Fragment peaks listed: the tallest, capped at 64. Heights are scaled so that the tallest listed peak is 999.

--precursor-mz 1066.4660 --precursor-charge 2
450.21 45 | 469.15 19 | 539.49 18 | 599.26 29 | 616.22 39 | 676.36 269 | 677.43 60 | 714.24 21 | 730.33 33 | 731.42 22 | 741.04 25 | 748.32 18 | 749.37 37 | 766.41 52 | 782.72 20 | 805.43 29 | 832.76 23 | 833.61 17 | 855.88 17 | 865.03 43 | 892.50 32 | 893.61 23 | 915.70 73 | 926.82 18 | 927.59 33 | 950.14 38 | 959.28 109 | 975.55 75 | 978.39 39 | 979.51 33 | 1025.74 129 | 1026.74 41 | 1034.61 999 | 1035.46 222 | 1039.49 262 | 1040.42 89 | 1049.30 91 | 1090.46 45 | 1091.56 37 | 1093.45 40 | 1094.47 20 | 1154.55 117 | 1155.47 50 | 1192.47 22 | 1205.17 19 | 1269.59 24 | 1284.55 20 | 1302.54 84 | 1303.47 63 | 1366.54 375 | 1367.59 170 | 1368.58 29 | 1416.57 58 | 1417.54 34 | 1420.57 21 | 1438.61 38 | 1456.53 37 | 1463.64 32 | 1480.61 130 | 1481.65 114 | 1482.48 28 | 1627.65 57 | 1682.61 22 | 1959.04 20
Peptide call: SQSTTFNPDDM[Oxidation]SEPEFKR
Estimated confidence: almost certain, 99%
Runners-up: -
Modifications: oxidation on M11
Mass error: +0.5 ppm
Cleavages seen: 12 of 17
Observed mass: 2130.917 Da
Order not shown by the fragments: S1-Q2, S3-T4, P14-E15, F16-R18
Matched peaks: 450.21 -> y3 | 676.36 -> y5 | 805.43 -> y6 | 892.50 -> y7 | 1039.49 -> y8 | 1154.55 -> y9 | 1269.59 -> y10 | 1366.54 -> y11 | 1480.61 -> y12 | 741.04 -> y12^2+ | 1627.65 -> y13 | 865.03 -> y14^2+ | 959.28 -> y16^2+ | 766.41 -> b7 | 978.39 -> b9 | 1093.45 -> b10 | 1456.53 -> b13 | 1682.61 -> b15 | 1463.64 -> y12-NH3 | 748.32 -> b7-H2O | 749.37 -> b7-NH3 | 1438.61 -> b13-H2O | 677.43 -> y5 isotope | 893.61 -> y7 isotope | 1040.42 -> y8 isotope | 1094.47 -> b10 isotope | 1155.47 -> y9 isotope | 1367.59 -> y11 isotope | 1481.65 -> y12 isotope

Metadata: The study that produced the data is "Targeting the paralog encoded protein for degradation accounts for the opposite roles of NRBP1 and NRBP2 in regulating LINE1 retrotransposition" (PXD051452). This one is from Homo sapiens. The study asks how the paralogous pseudokinases NRBP1 and NRBP2 regulate LINE1 retrotransposition. Endogenous NRBP1/2 was immunoprecipitated from MCF-7 cells with an antibody recognising both proteins and compared with a normal rabbit IgG control, in three replicates, to define the interactome. The sample: strain: MCF-7; material: cells; extract: immunoprecipitate, in-gel trypsin digest. Digestion protease: trypsin. Low-resolution MS/MS; allow 0.5 m/z on fragment masses.